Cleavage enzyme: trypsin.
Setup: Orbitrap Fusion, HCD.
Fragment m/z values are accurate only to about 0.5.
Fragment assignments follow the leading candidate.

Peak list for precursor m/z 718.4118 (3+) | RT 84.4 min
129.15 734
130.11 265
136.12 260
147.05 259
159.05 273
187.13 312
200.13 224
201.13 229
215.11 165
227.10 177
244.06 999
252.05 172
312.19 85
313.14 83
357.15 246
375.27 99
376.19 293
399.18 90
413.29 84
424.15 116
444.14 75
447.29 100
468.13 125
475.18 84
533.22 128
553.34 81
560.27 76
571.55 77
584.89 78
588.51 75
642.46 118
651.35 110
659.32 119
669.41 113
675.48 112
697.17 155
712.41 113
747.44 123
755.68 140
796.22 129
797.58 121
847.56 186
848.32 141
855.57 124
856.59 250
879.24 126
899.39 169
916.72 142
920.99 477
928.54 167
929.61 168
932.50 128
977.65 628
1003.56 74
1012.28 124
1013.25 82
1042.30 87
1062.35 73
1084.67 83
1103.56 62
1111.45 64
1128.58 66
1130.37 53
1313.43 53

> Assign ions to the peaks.
y1-18 at 129.15, y1 at 147.05, b2 at 200.13, y4^2 at 244.06, y3 at 357.15, b4-18 at 424.15, y15^3 at 571.55, y10^2 at 584.89, y11^2 or b6 at 642.46, y6-17 at 669.41, precursor-18^3 at 712.41, y15-18^2 at 847.56, y15^2 at 856.59, b16^2 at 899.39, y16^2 at 920.99, y17^2 at 977.65

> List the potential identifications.
AKLESLVEDLVNRSIEPLK, 99%

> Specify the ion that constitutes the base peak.
The peak at m/z 244.06 belongs to y4^2, i.e. the last 4 residues (EPLK), charge 2+.

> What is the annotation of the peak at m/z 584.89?
m/z 584.89, ion y10^2, the last 10 residues (LVNRSIEPLK), charge 2+.

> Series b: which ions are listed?
b2 and b16.